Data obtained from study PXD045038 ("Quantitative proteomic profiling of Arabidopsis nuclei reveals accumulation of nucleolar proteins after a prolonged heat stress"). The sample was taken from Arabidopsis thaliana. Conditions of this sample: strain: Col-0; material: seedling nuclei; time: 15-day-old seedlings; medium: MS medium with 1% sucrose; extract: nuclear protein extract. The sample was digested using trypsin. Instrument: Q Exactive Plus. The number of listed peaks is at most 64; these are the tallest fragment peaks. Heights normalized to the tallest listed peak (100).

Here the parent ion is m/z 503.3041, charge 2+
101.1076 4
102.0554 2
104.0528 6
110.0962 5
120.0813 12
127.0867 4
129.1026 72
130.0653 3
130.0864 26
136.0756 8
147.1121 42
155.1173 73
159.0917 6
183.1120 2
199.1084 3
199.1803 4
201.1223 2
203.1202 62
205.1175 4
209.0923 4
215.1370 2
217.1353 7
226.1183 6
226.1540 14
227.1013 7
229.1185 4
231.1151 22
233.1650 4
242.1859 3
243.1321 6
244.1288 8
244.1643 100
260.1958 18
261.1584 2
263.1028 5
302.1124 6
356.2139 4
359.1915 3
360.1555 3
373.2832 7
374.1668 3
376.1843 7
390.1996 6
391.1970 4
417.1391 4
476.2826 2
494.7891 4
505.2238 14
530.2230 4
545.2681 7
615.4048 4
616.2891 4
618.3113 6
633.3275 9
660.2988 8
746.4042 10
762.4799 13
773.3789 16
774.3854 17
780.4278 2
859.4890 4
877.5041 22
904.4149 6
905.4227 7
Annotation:
- 147.1121: y1
- 260.1958: y2
- 373.2832: y3
- 615.4048: y5
- 762.4799: y6
- 877.5041: y7
- 244.1288: b2
- 391.1970: b3
- 633.3275: b5
- 746.4042: b6
- 859.4890: b7
- 129.1026: y1-H2O
- 130.0864: y1-NH3
- 242.1859: y2-H2O
- 226.1183: b2-H2O
- 227.1013: b2-NH3
- 374.1668: b3-NH3
- 616.2891: b5-NH3
- 101.1076: a1
- 494.7891: precursor-NH3^2+
- 376.1843: internal DFI
- 390.1996: internal FIE
- 102.0554: E immonium
- 120.0813: F immonium
Plausible peptides:
- KDFIEILK - 0.99
Modifications: none; Elemental formula: C48H80N10O13; Bonds covered: 6 of 7; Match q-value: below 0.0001; Neutral mass: 1004.594 Da; Residues whose order the peaks leave open: I4-E5
Probably mixed in: VMLDWDPK/2 at m/z 502.25, with b2 231.1151, y2 244.1643, y3 359.1915, y4 545.2681, y5 660.2988, y6 773.3789